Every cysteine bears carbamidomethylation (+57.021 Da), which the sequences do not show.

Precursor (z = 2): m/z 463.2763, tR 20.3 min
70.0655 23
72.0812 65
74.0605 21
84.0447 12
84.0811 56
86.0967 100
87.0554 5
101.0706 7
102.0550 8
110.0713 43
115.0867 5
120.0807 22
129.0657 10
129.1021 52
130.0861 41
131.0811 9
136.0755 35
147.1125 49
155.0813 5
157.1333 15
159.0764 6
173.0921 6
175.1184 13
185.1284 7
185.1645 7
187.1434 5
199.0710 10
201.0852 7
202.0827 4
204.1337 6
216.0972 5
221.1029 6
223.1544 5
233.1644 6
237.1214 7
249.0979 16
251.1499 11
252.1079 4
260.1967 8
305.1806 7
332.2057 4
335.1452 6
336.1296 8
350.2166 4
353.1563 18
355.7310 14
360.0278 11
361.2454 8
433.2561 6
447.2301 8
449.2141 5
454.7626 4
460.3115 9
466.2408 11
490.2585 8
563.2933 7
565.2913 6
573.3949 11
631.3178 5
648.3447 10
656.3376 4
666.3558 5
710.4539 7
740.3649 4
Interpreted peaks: 147.1125 is y1, 260.1967 is y2, 361.2454 is y3, 460.3115 is y4, 573.3949 is y5, 710.4539 is y6, 355.7310 is y6^2+, 216.0972 is b2, 353.1563 is b3, 466.2408 is b4, 666.3558 is b6, 129.1021 is y1-18, 130.0861 is y1-17, 199.0710 is b2-17, 335.1452 is b3-18, 336.1296 is b3-17, 449.2141 is b4-17, 648.3447 is b6-18, 74.0605 is a1, 454.7626 is p-17^2+, 223.1544 is internal HL-28, 251.1499 is internal HL, 252.1079 is internal NH, 350.2166 is internal HLV, 72.0812 is imm. V, 84.0811 is imm. K-17, 86.0967 is imm. L/I, 87.0554 is imm. N, 110.0713 is imm. H
Best hit: TNHLVTIK - high
Modifications: none | Backbone bonds with an ion: 6 of 7 | Stretches of unproven order: T1-N2

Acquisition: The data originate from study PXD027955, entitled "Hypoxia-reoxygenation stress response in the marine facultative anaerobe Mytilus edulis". Species: Mytilus edulis. Recorded for this sample: material: digestive gland mitochondria; extract: phosphoprotein enrichment; treatment: hypoxia-reoxygenation (10 min anoxia, 15 min reoxygenation). Enzymatic digestion was performed using trypsin. Source instrument: Q Exactive.